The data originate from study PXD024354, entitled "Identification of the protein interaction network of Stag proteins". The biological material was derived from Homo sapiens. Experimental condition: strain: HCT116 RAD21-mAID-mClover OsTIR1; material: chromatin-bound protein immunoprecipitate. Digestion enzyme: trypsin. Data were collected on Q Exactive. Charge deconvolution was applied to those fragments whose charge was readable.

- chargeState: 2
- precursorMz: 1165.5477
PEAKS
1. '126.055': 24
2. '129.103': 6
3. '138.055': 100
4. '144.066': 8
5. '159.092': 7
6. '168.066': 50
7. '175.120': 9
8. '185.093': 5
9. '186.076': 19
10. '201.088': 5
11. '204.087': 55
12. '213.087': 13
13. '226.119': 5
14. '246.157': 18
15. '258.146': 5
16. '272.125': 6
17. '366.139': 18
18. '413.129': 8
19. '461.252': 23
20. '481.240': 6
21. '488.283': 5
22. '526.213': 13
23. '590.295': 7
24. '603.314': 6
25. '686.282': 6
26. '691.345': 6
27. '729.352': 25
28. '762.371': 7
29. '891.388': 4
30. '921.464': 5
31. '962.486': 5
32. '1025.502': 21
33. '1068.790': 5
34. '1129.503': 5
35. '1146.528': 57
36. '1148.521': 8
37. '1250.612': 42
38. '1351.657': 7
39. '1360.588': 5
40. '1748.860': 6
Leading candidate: GGAPDPSPGATATPGAPAQPSSPDAR (strong, 90%)
Mods: none
Formula: C97H152N30O37
Theoretical neutral mass: 2329.0935 Da
Mass error: -5.4 ppm
Organism: Homo sapiens
Order taken from the database: G1-S7, P8-A10, T11-A12, P14-A16, P17-Q19, P20-D24
Peaks accounted for: 1250.612 is y_13; 729.352 is y_7; 1025.502 is y_10; 246.157 is y_2; 175.120 is y_1; 762.371 is y_16^2; 1351.657 is y_14; 1748.860 is y_19; 272.125 is int(PSS); 481.240 is int(PAQPS); 226.119 is int(GAP)